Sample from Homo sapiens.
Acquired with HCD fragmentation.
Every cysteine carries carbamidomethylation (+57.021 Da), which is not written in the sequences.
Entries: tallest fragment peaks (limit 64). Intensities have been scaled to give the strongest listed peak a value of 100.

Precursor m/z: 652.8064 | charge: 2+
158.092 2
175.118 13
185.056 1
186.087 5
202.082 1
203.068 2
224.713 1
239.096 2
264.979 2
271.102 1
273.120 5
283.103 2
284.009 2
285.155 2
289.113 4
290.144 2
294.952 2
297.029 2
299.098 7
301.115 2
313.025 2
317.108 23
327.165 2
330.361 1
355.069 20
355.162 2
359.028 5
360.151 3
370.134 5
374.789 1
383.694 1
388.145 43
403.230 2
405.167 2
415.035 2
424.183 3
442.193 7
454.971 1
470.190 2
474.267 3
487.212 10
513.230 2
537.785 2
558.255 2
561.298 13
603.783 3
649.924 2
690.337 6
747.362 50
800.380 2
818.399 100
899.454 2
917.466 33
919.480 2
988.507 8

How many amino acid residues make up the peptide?
A total of 13 residues.

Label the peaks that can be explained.
175.12 is y1 +R; 290.14 is y2 +D; 403.23 is y3 +L; 474.27 is y4 +A; 561.30 is y5 +S; 690.34 is y6 +E; 747.36 is y7 +G; 818.40 is y8 +A; 917.47 is y9 +V; 988.51 is y10 +A; 203.07 is b2 +DS; 317.11 is b3 +N; 388.15 is b4 +A; 487.21 is b5 +V; 558.26 is b6 +A; 158.09 is y1-NH3; 273.12 is y2-NH3; 800.38 is y8-H2O; 899.45 is y9-H2O; 185.06 is b2-H2O; 299.10 is b3-H2O; 370.13 is b4-H2O; 470.19 is b5-NH3; 289.11 is a3; 360.15 is a4; 186.09 is internal-NA; 202.08 is internal-SN; 285.16 is internal-NAV

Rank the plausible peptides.
DSNAVAGESALDR
Confidence: 99%
Other possibilities: -

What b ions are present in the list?
b2, b3, b4, b5 and b6.

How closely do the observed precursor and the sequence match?
m/z calculated: 652.8075. Resulting error: -1.7 ppm.

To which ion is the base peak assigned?
The ion observed at m/z 818.399 is y8. It represents the last 8 residues (AGESALDR), charge 1+.